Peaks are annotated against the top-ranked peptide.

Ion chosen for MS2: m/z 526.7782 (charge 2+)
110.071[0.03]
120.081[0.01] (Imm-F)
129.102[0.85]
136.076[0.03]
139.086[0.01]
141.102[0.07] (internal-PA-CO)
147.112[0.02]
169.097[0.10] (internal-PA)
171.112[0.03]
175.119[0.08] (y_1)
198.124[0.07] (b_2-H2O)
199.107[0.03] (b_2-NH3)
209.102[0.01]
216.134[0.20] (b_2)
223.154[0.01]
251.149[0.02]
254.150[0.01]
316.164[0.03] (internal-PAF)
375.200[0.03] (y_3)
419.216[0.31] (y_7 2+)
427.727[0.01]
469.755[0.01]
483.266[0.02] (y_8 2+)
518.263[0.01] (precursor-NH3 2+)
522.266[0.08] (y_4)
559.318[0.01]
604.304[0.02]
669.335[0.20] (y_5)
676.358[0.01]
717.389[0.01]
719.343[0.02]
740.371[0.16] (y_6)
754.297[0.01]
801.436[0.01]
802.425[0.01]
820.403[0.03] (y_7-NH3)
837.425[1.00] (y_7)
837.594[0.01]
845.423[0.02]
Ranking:
1) SKPAFFAER: very strong, 99%
Error: -3.1 ppm; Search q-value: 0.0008; Measured neutral mass: 1051.542 Da

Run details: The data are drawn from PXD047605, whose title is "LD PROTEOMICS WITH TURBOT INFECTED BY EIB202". Sample organism: Scophthalmus maximus. The sample: material: liver lipid droplets; time: 48 hours post-injection; treatment: PBS injection (control). The protein sample was treated with trypsin for digestion. The measurements used Q Exactive HF as the mass spectrometer and HCD for fragmentation.